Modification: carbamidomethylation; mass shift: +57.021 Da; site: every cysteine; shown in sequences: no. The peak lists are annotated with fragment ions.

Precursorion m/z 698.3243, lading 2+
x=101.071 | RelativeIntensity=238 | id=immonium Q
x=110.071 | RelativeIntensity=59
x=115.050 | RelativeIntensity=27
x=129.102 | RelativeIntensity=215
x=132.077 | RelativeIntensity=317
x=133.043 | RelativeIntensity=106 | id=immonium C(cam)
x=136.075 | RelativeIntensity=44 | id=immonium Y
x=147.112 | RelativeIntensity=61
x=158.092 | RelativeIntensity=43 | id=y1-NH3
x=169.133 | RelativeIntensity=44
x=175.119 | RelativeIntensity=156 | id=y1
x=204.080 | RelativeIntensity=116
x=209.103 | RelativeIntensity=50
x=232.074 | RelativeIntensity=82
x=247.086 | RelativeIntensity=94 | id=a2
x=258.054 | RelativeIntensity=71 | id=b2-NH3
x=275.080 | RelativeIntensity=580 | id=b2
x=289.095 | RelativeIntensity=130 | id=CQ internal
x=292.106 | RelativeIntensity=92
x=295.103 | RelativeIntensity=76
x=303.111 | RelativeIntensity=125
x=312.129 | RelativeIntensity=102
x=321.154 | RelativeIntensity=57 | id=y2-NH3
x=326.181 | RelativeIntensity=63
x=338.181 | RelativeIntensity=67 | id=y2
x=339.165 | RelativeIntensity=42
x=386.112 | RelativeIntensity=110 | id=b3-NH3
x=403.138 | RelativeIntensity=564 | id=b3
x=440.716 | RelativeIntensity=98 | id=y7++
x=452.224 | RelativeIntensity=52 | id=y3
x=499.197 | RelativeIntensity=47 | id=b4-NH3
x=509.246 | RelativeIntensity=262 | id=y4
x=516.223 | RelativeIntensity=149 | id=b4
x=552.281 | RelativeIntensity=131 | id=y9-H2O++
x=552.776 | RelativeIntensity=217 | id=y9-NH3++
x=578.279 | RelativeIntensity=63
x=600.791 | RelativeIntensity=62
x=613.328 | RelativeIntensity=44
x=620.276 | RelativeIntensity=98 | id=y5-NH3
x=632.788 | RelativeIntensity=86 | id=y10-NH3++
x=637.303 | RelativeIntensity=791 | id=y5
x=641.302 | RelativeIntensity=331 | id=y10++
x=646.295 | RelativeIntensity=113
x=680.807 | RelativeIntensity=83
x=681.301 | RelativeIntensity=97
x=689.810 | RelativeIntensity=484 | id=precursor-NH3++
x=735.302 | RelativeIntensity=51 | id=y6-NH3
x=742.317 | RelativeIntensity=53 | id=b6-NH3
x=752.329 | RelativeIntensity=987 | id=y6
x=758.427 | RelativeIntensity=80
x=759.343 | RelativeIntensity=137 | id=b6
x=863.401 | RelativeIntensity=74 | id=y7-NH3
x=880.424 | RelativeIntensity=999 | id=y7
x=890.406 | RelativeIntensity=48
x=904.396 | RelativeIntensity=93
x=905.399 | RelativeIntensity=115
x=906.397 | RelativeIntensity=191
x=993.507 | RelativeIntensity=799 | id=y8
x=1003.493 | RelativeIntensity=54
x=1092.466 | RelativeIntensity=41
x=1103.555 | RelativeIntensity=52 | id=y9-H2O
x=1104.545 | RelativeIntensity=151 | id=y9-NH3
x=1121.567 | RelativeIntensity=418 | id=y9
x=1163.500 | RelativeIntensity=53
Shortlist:
#1 NCQLKDQGNYR (secure)
Modifications: only the fixed ones
Calculated monoisotopic mass: 1394.6361 Da
Cleavages seen: 10 of 10
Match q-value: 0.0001
Protein match: Titin (TTN, Q8WZ42)
Residues: 9645-9655
Protein's organism: Homo sapiens
Stretches of unproven order: none

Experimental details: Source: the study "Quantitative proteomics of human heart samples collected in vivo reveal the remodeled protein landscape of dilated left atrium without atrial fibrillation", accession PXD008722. Species: Homo sapiens. Experimental condition: material: right atrium biopsy; clinical group: mitral valve regurgitation; fraction: 3. Proteins were subjected to digestion with trypsin. Instrument: Q Exactive (fragmentation by HCD).